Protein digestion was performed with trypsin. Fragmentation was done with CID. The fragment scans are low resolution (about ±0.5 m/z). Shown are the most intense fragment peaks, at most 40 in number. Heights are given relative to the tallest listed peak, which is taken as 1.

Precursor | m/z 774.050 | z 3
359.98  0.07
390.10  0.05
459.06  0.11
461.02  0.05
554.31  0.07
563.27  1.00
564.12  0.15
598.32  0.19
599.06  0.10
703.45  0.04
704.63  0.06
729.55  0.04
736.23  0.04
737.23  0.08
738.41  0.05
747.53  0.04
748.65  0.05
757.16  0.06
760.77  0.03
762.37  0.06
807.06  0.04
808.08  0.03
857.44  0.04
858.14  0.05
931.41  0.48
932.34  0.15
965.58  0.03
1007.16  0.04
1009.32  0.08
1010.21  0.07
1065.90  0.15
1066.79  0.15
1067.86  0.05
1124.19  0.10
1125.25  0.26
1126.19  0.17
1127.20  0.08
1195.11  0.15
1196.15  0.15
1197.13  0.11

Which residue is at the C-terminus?
Arginine (R).

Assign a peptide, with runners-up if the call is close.
[Acetyl]-M[Oxidation]LGVFNSSMVAPPEELVAAGSR
Confidence in the match: high, 98%

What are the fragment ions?
b3: 359.98
y4: 390.10
b4: 459.06
y5: 461.02
y11^2: 563.27
b11^2: 598.32
y12^2: 599.06
y14-H2O^2: 704.63
y15^2: 757.16
b7: 807.06
y18^2 or y9: 931.41
b9-H2O: 1007.16
y20^2: 1009.32
y21^2: 1065.90
b10: 1124.19
y11: 1125.25
y11+i: 1126.19
b11: 1195.11
y12: 1196.15
y12+i: 1197.13